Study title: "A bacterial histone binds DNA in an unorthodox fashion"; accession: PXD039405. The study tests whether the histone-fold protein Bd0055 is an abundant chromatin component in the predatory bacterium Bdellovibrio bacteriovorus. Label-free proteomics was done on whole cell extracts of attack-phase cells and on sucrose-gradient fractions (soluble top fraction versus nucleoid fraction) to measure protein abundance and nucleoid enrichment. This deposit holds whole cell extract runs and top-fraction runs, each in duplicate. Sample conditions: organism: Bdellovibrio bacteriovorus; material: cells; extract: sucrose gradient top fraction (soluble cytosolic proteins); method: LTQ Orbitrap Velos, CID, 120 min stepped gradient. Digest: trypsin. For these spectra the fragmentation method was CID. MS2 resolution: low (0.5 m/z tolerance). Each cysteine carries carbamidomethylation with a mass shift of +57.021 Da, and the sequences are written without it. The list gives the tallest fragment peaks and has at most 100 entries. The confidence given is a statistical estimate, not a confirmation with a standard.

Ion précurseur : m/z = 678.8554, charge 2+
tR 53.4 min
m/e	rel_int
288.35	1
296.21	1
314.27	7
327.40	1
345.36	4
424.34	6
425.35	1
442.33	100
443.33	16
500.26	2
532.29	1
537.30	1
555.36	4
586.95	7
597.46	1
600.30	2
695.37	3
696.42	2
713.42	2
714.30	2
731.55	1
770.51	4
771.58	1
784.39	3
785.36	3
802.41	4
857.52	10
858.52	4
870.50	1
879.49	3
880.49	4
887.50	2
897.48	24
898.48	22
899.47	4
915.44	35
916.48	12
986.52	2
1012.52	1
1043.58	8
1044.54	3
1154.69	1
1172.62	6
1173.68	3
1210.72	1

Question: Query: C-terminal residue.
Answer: K (lysine).

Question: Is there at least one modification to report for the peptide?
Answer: No modification to report.

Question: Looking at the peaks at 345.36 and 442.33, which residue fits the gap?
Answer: The match is proline (P): gap 96.97, residue mass 97.05.

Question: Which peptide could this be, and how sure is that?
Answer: IAEGESNTLPPTK [near certain, 99%]

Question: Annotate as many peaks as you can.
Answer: y_4 442.33; b_9 915.44; b_9-H2O 897.48; y_4 isotope 443.33; b_9 isotope 916.48; y_8 857.52; y_10 1043.58; b_3 314.27; y_11^2+ 586.95; y_4-H2O 424.34; y_11 1172.62; y_3 345.36; y_7 770.51; b_8 802.41; y_8 isotope 858.52; y_5 555.36; b_8-NH3 785.36; y_10 isotope 1044.54; b_8-H2O 784.39; y_11 isotope 1173.68; a_9 887.50; y_7 isotope 771.58; b_10 1012.52; b_3-H2O 296.21

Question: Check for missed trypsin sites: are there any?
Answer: Count: 0.

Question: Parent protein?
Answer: 2Fe-2S ferredoxin-type domain-containing protein (Bd1190, Q6MNQ1, Bdellovibrio bacteriovorus), residues 48 to 60.